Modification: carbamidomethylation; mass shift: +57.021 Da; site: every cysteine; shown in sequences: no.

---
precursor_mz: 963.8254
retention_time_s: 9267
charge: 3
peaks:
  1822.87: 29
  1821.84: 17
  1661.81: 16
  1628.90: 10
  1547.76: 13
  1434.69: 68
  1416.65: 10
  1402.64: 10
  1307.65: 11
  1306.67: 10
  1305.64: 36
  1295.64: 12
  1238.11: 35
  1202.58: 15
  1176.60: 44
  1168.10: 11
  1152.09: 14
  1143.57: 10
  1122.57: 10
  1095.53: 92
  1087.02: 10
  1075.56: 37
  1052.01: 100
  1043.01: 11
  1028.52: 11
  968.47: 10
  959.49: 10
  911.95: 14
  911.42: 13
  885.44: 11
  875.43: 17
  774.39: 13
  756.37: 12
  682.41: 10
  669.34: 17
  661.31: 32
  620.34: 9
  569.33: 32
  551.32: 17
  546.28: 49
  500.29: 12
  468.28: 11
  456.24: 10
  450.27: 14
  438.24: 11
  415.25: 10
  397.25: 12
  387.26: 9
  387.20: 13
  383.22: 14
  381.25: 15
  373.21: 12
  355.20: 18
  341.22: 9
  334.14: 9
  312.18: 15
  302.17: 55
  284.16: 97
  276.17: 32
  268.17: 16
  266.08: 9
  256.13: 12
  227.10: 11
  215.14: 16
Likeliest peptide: TSIIATISPALCNIEETLSTLDYAHR, 99%
Modifications: only the fixed ones
Chemical formula: C125H205N33O43S
Mass error: -1.6 ppm
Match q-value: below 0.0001
Protein match: Kinesin motor domain-containing protein (NEMVEDRAFT_v1g238203, A7RH21)
Location: 322-347
Protein's organism: Nematostella vectensis
Neutral mass: 2888.454 Da
Residues the ladder does not order: T1-I3, T6-I7, P9-L11, L18-S19, H25-R26
Interpreted peaks: internal TI (215.14), internal SPA (256.13), b3-H2O (284.16), b3 (302.17), y2 (312.18), internal ATIS (373.21), y3 (383.22), a4 (387.26), b4-H2O (397.25), b4 (415.25), b5-H2O (468.28), y4 (546.28), b6-H2O (569.33), y5 (661.31), internal PALCNI (669.34), b7-H2O (682.41), y6-H2O (756.37), y6 (774.39), y7 (875.43), y15++ (911.42), y18-H2O++ (1043.01), y18++ (1052.01), y9 (1075.56), y19-NH3++ (1087.02), y19++ (1095.53), y20-NH3++ (1143.57), y10 (1176.60), y21++ (1202.58), y22++ (1238.11), y11 (1305.64), y12 (1434.69), y13 (1547.76), y14 (1661.81), y15 (1821.84)

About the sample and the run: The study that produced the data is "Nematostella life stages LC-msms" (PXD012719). The sample analysed here came from Nematostella vectensis. The proteins were cleaved with trypsin. Fragmentation was carried out by HCD, with Q Exactive as the instrument.